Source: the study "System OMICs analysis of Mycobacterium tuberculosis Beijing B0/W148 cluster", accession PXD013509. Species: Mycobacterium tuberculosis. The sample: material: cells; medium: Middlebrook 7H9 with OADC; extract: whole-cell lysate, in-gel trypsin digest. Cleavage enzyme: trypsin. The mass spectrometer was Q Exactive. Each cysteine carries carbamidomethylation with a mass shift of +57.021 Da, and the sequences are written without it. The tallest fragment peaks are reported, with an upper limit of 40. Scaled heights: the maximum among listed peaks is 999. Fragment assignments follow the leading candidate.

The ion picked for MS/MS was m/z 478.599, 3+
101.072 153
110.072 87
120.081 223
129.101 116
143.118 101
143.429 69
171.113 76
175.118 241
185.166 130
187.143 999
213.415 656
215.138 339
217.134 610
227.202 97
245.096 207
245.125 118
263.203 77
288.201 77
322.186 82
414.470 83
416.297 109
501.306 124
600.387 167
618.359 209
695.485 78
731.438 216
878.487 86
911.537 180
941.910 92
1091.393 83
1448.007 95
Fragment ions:
- 175.12: y1
- 416.30: y3
- 618.36: y5
- 731.44: y6
- 878.49: y7
- 215.14: b2
- 187.14: a2
- 245.10: PM(ox) internal
- 120.08: imm F
Top candidate: TLPFPM(ox)LSDIKR
ID confidence: 0.99
Modifications: oxidation on M6 | Matched intensity: 44% | Cleavages seen: 6 of 11 | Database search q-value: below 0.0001 | Residues the ladder does not order: T1-L2, P3-P5, S8-D9, I10-K11